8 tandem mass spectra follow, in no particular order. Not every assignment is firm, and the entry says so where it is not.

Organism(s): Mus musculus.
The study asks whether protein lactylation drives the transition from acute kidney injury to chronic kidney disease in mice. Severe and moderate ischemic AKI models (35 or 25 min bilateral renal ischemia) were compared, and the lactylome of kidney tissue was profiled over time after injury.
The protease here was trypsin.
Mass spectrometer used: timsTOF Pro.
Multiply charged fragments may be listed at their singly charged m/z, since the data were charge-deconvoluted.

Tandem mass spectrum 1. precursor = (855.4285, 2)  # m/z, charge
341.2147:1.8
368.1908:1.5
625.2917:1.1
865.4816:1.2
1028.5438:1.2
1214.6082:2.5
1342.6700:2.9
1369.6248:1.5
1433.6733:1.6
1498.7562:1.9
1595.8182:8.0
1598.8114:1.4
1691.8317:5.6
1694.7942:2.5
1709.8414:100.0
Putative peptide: NPGVQEGYK[+86.0368]FYPPK
Probability correct: 0.85
Competing matches: none found
Ions assigned: y3 at 341.2147 | y6 at 865.4816 | y7 at 1028.5438 | y9 at 1214.6082 | y10 at 1342.6700 | y12 at 1498.7562 | y13 at 1595.8182 | b4 at 368.1908 | b6 at 625.2917 | b11 at 1369.6248 | prec at 1709.8414

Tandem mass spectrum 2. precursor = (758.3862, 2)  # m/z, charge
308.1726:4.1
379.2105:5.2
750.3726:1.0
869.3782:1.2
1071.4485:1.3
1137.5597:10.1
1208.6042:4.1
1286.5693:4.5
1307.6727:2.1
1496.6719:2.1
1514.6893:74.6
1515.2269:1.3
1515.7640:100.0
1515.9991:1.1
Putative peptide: AHVAPC[+57.0215]FDASK[+86.0368]VK
Probability correct: 0.35
Competing matches: none found
Ions assigned: y9 at 1137.5597 | y10 at 1208.6042 | y11 at 1307.6727 | b3 at 308.1726 | b4 at 379.2105 | prec at 1515.7640

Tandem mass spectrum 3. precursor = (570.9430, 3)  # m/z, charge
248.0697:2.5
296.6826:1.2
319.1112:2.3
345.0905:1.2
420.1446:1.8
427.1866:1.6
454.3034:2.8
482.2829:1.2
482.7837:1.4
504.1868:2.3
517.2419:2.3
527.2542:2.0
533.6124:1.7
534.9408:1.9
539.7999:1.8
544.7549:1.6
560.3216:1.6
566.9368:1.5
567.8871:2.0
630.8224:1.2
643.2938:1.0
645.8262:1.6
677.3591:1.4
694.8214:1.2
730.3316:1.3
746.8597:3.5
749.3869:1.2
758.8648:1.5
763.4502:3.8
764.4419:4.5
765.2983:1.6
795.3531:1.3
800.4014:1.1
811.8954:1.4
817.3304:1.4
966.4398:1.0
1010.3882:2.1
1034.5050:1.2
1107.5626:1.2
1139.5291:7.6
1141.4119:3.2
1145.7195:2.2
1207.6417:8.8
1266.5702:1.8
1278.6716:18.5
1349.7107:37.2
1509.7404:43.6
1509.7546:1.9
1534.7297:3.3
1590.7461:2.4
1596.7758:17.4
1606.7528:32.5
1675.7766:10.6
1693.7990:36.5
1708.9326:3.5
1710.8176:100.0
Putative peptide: NSC[+57.0215]AAEDK[+72.0211]ATHPLPK
Probability correct: 0.75
Competing matches: none found
Ions assigned: y4 at 454.3034 | y7 at 763.4502 | y8 2+ at 482.2829 | y9 2+ at 539.7999 | y10 at 1207.6417 | y11 at 1278.6716 | y12 at 1349.7107 | y13 at 1509.7404 | y14 at 1596.7758 | b5 at 504.1868 | y13-NH3 2+ at 746.8597 | b3-NH3 at 345.0905 | prec at 1710.8176 | y8 2+ M+1 at 482.7837

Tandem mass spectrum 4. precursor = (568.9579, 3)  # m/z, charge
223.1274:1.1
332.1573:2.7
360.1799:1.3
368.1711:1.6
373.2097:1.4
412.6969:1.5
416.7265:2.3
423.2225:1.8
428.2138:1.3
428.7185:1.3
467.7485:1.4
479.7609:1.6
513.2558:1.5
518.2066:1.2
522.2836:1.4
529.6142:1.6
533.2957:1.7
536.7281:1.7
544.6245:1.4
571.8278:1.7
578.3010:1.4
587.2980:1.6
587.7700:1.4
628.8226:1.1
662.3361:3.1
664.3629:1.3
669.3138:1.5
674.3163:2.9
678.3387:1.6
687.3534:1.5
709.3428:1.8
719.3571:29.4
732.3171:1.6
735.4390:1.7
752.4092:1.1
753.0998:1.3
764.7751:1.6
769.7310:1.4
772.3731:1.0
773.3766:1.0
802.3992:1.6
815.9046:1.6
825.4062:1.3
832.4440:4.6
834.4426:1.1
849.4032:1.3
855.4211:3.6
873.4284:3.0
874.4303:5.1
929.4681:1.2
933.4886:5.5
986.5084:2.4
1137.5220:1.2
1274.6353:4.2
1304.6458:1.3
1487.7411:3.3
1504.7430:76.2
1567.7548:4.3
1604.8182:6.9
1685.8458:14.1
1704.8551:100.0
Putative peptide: TVMVHGFTLGEK[+72.0211]GEK
Probability correct: 0.85
Competing matches: none found
Ions assigned: y4 at 533.2957 | y5 at 662.3361 | y6 at 719.3571 | y6 2+ at 360.1799 | y7 at 832.4440 | y7 2+ at 416.7265 | y8 at 933.4886 | y11 at 1274.6353 | y12 2+ at 687.3534 | y13 at 1504.7430 | y14 2+ at 802.3992 | b3 at 332.1573 | b7 at 772.3731 | b8 at 873.4284 | b9 at 986.5084 | y11-H2O 2+ at 628.8226 | y13-NH3 at 1487.7411 | b8-H2O at 855.4211 | b8-H2O 2+ at 428.2138 | b10-H2O 2+ at 513.2558 | b12-NH3 2+ at 678.3387 | prec at 1704.8551 | b8-H2O 2+ M+1 at 428.7185

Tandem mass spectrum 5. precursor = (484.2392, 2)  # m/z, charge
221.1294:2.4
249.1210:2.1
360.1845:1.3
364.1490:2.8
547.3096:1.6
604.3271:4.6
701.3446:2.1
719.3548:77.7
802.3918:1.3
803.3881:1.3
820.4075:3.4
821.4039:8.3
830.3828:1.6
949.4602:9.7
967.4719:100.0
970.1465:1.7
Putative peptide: unidentified

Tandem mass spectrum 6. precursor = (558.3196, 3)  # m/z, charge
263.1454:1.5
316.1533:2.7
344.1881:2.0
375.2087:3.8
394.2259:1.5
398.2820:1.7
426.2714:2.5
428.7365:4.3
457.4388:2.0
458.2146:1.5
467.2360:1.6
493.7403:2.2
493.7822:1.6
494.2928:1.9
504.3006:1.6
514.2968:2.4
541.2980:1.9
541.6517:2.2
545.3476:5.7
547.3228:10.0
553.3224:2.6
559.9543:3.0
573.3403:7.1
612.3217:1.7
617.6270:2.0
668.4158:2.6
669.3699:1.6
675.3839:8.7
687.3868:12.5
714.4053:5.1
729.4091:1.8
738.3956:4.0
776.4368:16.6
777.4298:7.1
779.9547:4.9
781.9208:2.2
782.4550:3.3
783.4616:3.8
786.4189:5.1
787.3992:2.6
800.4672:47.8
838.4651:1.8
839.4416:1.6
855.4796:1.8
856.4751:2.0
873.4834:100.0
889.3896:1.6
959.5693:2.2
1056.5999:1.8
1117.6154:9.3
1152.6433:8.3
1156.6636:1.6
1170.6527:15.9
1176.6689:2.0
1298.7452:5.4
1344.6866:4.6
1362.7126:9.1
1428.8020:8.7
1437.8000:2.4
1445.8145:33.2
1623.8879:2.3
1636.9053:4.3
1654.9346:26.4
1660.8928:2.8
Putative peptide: NLFKPSLPTQK[+86.0368]WK
Probability correct: 0.90
Competing matches: none found
Ions assigned: y3 at 547.3228 | y4 at 675.3839 | y5 at 776.4368 | y6 at 873.4834 | y7 2+ at 493.7822 | y9 at 1170.6527 | y10 at 1298.7452 | y11 at 1445.8145 | y12 2+ at 779.9547 | b3 at 375.2087 | b6 at 687.3868 | b7 at 800.4672 | y6-H2O at 855.4796 | y6-NH3 2+ at 428.7365 | y9-H2O at 1152.6433 | y11-NH3 at 1428.8020 | y11-H2O 2+ at 714.4053 | b6-H2O at 669.3699 | b7-H2O at 782.4550 | int KPSL at 426.2714 | int PTQK[+86.0368] at 541.2980

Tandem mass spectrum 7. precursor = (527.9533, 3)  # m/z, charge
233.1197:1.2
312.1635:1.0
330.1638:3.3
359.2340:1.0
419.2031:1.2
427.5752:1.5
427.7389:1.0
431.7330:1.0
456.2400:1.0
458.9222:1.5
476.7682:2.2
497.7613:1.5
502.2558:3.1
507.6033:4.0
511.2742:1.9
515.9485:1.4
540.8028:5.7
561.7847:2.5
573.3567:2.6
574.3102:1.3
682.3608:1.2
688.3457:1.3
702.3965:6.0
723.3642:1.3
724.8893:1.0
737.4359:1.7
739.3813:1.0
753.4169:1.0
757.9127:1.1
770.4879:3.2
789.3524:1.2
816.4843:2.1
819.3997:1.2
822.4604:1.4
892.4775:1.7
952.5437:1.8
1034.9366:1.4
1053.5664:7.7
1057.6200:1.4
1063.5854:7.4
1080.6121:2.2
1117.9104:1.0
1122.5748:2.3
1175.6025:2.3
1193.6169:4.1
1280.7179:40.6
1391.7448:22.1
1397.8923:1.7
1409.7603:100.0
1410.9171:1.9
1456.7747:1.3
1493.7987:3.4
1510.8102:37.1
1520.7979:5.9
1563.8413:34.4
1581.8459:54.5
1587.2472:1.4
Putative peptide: ATEK[+72.0211]QHIELALEK
Probability correct: 0.70
Competing matches: none found
Ions assigned: y5 at 573.3567 | y6 at 702.3965 | y8 at 952.5437 | y8 2+ at 476.7682 | y9 at 1080.6121 | y9 2+ at 540.8028 | y10 at 1280.7179 | y10 3+ at 427.5752 | y11 at 1409.7603 | y12 at 1510.8102 | b4 at 502.2558 | b9 at 1122.5748 | b9 2+ at 561.7847 | b10 at 1193.6169 | y9-NH3 at 1063.5854 | y11-H2O at 1391.7448 | y12-NH3 at 1493.7987 | b7-H2O 2+ at 431.7330 | b10-H2O at 1175.6025 | prec at 1581.8459 | int EK[+72.0211] at 330.1638

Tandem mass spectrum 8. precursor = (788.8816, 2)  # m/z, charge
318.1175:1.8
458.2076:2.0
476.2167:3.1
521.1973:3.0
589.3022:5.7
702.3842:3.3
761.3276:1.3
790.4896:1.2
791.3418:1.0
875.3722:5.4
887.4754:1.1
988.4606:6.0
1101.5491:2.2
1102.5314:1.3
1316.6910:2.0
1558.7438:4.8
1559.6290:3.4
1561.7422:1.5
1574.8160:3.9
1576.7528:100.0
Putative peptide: C[+57.0215]TK[+86.0368]IINADSEDPK
Probability correct: 0.40
Competing matches: none found
Ions assigned: y7 at 761.3276 | y8 at 875.3722 | y9 at 988.4606 | y10 at 1101.5491 | b3 at 476.2167 | b4 at 589.3022 | b5 at 702.3842 | b7 at 887.4754 | b3-H2O at 458.2076 | prec at 1576.7528